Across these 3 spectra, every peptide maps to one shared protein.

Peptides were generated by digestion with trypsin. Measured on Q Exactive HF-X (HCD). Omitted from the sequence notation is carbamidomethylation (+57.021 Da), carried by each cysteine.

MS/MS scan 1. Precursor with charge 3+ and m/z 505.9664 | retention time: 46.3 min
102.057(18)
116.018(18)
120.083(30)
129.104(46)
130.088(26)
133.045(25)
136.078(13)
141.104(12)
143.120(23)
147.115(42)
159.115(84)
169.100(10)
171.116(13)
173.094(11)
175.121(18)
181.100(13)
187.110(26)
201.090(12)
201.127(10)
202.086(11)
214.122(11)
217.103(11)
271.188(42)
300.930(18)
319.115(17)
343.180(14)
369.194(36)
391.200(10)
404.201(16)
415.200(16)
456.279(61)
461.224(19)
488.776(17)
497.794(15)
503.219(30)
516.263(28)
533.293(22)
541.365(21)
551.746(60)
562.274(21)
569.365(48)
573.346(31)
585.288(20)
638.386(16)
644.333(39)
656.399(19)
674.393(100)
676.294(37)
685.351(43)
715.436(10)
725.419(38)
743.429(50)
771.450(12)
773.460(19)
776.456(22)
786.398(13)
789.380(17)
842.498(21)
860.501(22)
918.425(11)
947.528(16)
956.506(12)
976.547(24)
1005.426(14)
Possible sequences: {"RLWISSVTNQAIK": 0.99}
Peak annotations: y(1) (147.115), y(5) (573.346), y(6) (674.393), y(7) (773.460), y(8) (860.501), y(9) (947.528), b(3) (456.279), b(4) (569.365), b(5) (656.399), b(6) (743.429), b(7) (842.498), y(1)-H2O (129.104), y(1)-NH3 (130.088), b(5)-H2O (638.386), b(6)-H2O (725.419), a(4) (541.365), a(6) (715.436), internal TNQA (415.200)

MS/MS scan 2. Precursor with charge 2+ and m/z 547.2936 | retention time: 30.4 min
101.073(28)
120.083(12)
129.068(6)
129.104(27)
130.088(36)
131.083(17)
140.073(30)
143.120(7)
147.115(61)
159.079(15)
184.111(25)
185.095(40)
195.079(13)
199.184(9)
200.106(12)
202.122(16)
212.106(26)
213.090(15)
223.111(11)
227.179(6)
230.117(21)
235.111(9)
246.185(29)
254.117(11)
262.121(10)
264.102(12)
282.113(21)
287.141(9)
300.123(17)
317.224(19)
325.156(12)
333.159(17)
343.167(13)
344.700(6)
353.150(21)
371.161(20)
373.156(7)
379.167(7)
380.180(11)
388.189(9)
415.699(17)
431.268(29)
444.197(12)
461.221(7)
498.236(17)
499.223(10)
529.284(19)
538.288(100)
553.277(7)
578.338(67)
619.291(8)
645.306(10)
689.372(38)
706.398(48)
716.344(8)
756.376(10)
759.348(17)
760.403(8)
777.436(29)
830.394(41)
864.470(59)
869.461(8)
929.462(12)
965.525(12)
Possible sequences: {"QTSAQFNAVK": 0.99}
Peak annotations: y(1) (147.115), y(2) (246.185), y(3) (317.224), y(4) (431.268), y(5) (578.338), y(6) (706.398), y(7) (777.436), y(8) (864.470), y(9) (965.525), b(2) (230.117), b(4) (388.189), y(1)-H2O (129.104), y(1)-NH3 (130.088), y(6)-NH3 (689.372), y(7)-NH3 (760.403), b(2)-H2O (212.106), b(2)-NH3 (213.090), b(3)-NH3 (300.123), b(4)-NH3 (371.161), b(5)-H2O (498.236), b(5)-NH3 (499.223), b(6)-H2O (645.306), b(7)-H2O (759.348), b(8)-H2O (830.394), b(9)-H2O (929.462), a(1) (101.073), a(2) (202.122), p-H2O++ (538.288), internal SA-CO (131.083), internal SA (159.079), internal AQ (200.106), internal FN (262.121), internal SAQ (287.141), internal FNA (333.159), internal AQFN (461.221), imm. F (120.083)

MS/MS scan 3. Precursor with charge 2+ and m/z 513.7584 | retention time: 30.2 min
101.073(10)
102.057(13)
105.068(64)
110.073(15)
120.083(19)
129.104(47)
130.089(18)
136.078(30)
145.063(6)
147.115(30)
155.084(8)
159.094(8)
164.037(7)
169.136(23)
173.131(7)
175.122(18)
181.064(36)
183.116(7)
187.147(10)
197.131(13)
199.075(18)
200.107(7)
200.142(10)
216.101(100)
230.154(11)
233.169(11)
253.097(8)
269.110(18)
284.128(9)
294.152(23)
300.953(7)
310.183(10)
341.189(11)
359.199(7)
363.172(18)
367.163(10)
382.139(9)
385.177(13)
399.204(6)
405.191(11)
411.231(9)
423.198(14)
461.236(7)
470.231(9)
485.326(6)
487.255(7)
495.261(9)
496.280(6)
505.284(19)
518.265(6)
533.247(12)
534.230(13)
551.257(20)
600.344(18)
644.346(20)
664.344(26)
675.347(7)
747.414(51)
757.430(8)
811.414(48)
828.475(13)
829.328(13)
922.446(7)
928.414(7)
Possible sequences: {"SQFIQEM(+15.99)K": 0.99}
Peak annotations: y(1) (147.115), y(2) (294.152), y(3) (423.198), y(4) (551.257), y(5) (664.344), y(6) (811.414), b(2) (216.101), b(3) (363.172), y(1)-H2O (129.104), y(1)-NH3 (130.089), y(2)-CH4SO (230.154), y(3)-CH4SO (359.199), y(4)-CH4SO (487.255), y(4)-H2O (533.247), y(4)-NH3 (534.230), y(5)-CH4SO (600.344), y(6)-CH4SO (747.414), y(7)-NH3 (922.446), y(7)-H2O++ (461.236), b(2)-NH3 (199.075), imm. Q (101.073), imm. E (102.057), imm. F (120.083)

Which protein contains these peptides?
DNA topoisomerase 3 (topB, A0A2X0QJF9, Brochothrix thermosphacta).

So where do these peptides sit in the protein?
QTSAQFNAVK (79-88), RLWISSVTNQAIK (129-141), SQFIQEMK (569-576).

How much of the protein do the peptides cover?
They account for 31 of the protein's 721 residues (4%).